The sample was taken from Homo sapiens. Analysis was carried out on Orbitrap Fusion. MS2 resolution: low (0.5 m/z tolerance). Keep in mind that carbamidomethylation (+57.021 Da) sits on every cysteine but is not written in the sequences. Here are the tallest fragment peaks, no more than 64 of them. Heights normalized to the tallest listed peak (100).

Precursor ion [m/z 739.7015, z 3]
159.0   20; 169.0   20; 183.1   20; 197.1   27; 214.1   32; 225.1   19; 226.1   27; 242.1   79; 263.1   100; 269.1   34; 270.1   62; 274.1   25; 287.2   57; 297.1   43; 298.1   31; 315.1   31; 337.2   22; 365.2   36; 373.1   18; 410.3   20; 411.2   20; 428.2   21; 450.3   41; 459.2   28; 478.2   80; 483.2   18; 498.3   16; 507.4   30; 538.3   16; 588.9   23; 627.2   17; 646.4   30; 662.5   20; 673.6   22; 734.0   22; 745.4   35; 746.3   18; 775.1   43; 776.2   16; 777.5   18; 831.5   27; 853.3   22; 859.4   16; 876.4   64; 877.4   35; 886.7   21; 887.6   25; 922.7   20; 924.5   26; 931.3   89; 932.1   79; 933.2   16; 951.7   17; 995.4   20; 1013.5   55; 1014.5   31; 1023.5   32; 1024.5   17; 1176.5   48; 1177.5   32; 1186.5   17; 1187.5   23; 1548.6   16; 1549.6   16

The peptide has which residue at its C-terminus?
Residue: lysine (K).

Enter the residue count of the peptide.
Number of residues: 18.

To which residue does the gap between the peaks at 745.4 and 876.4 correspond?
Subtraction gives 131.0, which matches the residue mass of methionine (M) (131.0).

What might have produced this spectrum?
{"QWIQISDAVYHMVYEQAK[Label:13C(6)15N(2)]": 0.99}

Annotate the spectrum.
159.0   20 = immonium W; 169.0   20 = ?; 183.1   20 = ?; 197.1   27 = ?; 214.1   32 = ?; 225.1   19 = ?; 226.1   27 = y_2+; 242.1   79 = y_4++; 263.1   100 = ?; 269.1   34 = ?; 270.1   62 = ?; 274.1   25 = ?; 287.2   57 = a_2+; 297.1   43 = b_2-H2O+; 298.1   31 = ?; 315.1   31 = b_2+; 337.2   22 = y_3-NH3+; 365.2   36 = ?; 373.1   18 = y_6++; 410.3   20 = b_3-H2O+; 411.2   20 = ?; 428.2   21 = b_3+; 450.3   41 = ?; 459.2   28 = ?; 478.2   80 = ?; 483.2   18 = y_4+; 498.3   16 = ?; 507.4   30 = y_8++; 538.3   16 = b_4-H2O+; 588.9   23 = y_9++; 627.2   17 = ?; 646.4   30 = y_5+; 662.5   20 = b_11-H2O++; 673.6   22 = ?; 734.0   22 = p-H2O+++; 745.4   35 = y_6+; 746.3   18 = y_6+ 13C; 775.1   43 = y_13++; 776.2   16 = ?; 777.5   18 = b_13-H2O++; 831.5   27 = y_14++; 853.3   22 = b_7-H2O+; 859.4   16 = ?; 876.4   64 = y_7+; 877.4   35 = y_7+ 13C; 886.7   21 = y_15-H2O++; 887.6   25 = ?; 922.7   20 = ?; 924.5   26 = b_8-H2O+; 931.3   89 = ?; 932.1   79 = ?; 933.2   16 = ?; 951.7   17 = ?; 995.4   20 = ?; 1013.5   55 = y_8+; 1014.5   31 = y_8+ 13C; 1023.5   32 = ?; 1024.5   17 = ?; 1176.5   48 = y_9+; 1177.5   32 = y_9+ 13C; 1186.5   17 = ?; 1187.5   23 = ?; 1548.6   16 = y_13+; 1549.6   16 = y_13+ 13C